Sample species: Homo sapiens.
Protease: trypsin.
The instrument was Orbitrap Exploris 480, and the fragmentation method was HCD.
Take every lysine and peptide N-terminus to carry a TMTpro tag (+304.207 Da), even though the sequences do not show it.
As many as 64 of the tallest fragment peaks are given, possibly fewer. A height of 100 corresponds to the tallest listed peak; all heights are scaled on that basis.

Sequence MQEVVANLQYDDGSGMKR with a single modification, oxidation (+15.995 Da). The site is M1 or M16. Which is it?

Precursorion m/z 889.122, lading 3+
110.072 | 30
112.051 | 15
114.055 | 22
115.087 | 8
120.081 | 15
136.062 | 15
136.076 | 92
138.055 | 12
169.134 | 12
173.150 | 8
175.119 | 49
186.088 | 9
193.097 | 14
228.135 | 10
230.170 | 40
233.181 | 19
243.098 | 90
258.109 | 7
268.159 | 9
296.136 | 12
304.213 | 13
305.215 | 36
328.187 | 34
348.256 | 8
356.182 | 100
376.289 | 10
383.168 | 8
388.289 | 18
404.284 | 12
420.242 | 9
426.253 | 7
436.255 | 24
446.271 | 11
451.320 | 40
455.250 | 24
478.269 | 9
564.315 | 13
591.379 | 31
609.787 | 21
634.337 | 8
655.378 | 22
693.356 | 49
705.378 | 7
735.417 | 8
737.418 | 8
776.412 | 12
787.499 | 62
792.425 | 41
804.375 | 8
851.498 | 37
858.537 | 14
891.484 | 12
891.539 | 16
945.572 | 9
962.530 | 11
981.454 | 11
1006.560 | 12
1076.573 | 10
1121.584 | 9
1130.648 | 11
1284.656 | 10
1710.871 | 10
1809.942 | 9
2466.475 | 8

The evidence from b(1) at 436.255, b(3) at 693.356 and b(4) at 792.425 fits M16 and not M1. The site is M16, and the peptide is written MQEVVANLQYDDGSGM(ox)KR.

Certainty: 99%
Ions assigned: 175.119 y(1), 304.213 y(2)(2+), 478.269 y(6)(2+), 436.255 b(1), 564.315 b(2), 693.356 b(3), 792.425 b(4), 962.530 b(6), 1076.573 b(7), 891.539 y(6)-64, 446.271 y(6)-64(2+), 1006.560 y(7)-64, 1121.584 y(8)-64, 1284.656 y(9)-64, 1710.871 y(13)-64, 1809.942 y(14)-64, 328.187 internal EVV, 136.076 imm(Y), 305.215 tag ion